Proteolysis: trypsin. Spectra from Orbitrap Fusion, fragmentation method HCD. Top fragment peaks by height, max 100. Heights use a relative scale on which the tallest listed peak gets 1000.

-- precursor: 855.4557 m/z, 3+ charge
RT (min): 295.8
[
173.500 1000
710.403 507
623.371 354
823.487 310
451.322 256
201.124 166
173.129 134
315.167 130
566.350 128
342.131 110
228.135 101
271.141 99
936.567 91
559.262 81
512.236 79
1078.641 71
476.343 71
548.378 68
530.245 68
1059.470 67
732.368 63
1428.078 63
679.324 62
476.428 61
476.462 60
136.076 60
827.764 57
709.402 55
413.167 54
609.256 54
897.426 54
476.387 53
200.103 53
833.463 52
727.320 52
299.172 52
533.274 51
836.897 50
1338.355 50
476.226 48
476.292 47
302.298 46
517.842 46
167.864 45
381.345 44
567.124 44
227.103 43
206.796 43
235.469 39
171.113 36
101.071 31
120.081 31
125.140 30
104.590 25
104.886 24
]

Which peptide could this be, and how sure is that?
SINPDEAVAYGAAVQAAILSGDK(tmtpro)
Estimated probability: 99%
Alternative assignments: none

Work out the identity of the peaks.
mz,ion
451.322,y1
566.350,y2
623.371,y3
710.403,y4
823.487,y5
936.567,y6
1078.641,y8
201.124,b2
315.167,b3
727.320,b7
897.426,b9
173.129,a2
171.113,internal AV
200.103,internal QA
228.135,internal IN
271.141,internal QAA
299.172,internal AVQ
342.131,internal PDE
413.167,internal PDEA
512.236,internal PDEAV
101.071,imm(Q)
136.076,imm(Y)

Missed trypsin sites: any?
It has none.

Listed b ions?
b2, b3, b7 and b9.

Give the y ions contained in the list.
y1, y2, y3, y4, y5, y6 and y8.

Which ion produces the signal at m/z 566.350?
Ion y2 is the peak at m/z 566.350: the last 2 residues (DK), charge 1+.